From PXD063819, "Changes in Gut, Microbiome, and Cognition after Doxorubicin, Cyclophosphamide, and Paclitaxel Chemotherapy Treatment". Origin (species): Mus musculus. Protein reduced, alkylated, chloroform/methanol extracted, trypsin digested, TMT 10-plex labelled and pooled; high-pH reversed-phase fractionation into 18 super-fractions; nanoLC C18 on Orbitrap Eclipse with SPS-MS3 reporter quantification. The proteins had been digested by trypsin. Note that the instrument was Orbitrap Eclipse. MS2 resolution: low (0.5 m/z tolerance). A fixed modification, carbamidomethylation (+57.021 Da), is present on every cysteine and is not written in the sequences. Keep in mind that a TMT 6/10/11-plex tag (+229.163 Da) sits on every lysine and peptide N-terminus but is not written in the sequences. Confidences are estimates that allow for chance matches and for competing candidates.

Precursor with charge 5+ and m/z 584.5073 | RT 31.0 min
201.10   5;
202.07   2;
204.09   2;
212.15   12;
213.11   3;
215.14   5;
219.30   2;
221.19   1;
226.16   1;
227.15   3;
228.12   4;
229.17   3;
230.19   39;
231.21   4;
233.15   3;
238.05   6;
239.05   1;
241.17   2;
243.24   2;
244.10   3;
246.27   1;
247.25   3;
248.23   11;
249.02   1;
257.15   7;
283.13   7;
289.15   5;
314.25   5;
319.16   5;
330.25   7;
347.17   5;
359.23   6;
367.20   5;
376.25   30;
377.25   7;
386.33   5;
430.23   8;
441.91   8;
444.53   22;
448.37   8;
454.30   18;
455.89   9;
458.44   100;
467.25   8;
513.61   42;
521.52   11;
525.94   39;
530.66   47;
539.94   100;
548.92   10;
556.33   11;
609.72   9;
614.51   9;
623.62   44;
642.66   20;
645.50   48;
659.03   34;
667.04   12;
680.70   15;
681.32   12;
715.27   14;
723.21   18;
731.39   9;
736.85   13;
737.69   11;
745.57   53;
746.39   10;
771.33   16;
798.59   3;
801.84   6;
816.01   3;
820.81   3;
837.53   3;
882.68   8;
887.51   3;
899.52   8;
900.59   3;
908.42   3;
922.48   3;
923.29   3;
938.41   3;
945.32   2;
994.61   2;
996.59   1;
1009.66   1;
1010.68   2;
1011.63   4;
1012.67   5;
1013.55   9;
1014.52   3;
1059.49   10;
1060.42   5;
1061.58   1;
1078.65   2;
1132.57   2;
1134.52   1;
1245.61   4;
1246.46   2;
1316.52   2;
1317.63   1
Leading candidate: EAQKYPNAELAWCQEEHK
Conf.: 0.99
Chemical formula: C121[13C]12H203N30[15N]3O38S
Theoretical neutral mass: 2917.5001 Da
Mass error: +0.0 ppm
Matched intensity: 56%
Taxon: Mus musculus
Observed mass: 2917.500 Da
Ions assigned: 359.23 is b1 | 376.25 is y1 | 377.25 is y1 M+1 | 386.33 is y4^2 | 430.23 is b2 | 458.44 is b4^2 | 513.61 is y2 | 530.66 is y6^2 or a3 | 539.94 is b5^2 | 614.51 is y13^3 or y7-H2O^2 | 623.62 is y7^2 | 642.66 is y3 | 645.50 is b7^2 | 659.03 is y8^2 | 681.32 is b8^2 | 715.27 is y9^2 | 736.85 is b9-H2O^2 or b9-NH3^2 | 745.57 is b9^2 | 837.53 is b11^2 | 899.52 is y5 | 900.59 is y5 M+1 | 1059.49 is y6 | 1060.42 is y6 M+1 | 1078.65 is b5